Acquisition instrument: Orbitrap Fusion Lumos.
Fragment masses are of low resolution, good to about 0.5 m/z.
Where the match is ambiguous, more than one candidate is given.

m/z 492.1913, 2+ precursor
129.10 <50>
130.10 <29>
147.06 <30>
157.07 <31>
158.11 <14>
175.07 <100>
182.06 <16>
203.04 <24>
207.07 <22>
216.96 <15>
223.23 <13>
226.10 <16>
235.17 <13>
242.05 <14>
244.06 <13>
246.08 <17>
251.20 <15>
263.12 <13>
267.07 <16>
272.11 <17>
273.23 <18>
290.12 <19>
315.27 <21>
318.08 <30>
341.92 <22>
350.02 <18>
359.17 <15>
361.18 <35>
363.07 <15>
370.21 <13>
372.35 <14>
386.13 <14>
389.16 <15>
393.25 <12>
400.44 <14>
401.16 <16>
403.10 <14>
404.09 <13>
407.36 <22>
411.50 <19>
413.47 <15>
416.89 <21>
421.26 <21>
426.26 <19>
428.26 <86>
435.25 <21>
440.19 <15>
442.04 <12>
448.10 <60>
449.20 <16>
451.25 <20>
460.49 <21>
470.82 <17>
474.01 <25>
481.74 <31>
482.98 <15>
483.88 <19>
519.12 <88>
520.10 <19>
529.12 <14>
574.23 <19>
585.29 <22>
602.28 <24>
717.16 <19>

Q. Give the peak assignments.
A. 157.07 y1-18 | 175.07 y1 or a2 | 203.04 b2 | 272.11 y2-18 | 290.12 y2 | 318.08 b3 | 361.18 y3 | 448.10 y4 | 449.20 y4 M+1 | 519.12 y5 | 520.10 y5 M+1

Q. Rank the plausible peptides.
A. SDDM(+15.99)ASADR (very strong)

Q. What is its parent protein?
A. CaM kinase-like vesicle-associated protein (Camkv, Q63092), residues 379 to 387.